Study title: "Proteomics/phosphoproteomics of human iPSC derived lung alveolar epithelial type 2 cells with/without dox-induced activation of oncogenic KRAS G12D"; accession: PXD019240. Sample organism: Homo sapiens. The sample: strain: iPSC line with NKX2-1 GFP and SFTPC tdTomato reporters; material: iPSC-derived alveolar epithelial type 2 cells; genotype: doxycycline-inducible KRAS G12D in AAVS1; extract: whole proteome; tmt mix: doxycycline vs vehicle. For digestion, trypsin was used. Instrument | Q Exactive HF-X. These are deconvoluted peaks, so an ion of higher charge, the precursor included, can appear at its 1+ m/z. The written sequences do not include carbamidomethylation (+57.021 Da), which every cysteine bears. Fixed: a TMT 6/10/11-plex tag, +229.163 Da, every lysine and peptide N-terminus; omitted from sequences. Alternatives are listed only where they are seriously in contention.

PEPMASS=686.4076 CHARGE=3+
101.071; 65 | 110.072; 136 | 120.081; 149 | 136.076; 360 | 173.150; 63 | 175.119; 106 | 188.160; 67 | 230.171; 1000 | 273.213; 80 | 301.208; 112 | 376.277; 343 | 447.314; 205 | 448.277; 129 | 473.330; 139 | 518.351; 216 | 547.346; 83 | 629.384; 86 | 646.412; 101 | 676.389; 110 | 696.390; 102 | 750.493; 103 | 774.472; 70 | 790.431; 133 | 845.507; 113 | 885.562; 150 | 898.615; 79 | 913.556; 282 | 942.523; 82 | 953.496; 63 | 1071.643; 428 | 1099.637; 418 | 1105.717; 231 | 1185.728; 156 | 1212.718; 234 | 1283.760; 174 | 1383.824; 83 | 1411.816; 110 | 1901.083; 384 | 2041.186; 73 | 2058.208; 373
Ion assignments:
ion	m/z
y1 +K	376.277
y2 +A	447.314
y3 +A	518.351
y4 +Q	646.412
y5 +Q	774.472
y6 +A	845.507
b2 +YK	750.493
b3 +Y	913.556
b4 +W	1099.637
b5 +L	1212.718
b6 +A	1283.760
b7 +Q	1411.816
y4-NH3	629.384
b3-H2O^2	448.277
a3	885.562
a4	1071.643
a7	1383.824
Q immonium	101.071
Y immonium	136.076
intact tag	230.171
Call: YKYWLAQQAAK
Conf.: 99%
PTMs: only the fixed ones
Molecular formula: C90[13C]12H156N19[15N]3O22
Theoretical neutral mass: 2056.2078 Da
Explained intensity: 63%
Bonds covered: 9 of 10
Organism: Homo sapiens
Stretches of unproven order: Y1-K2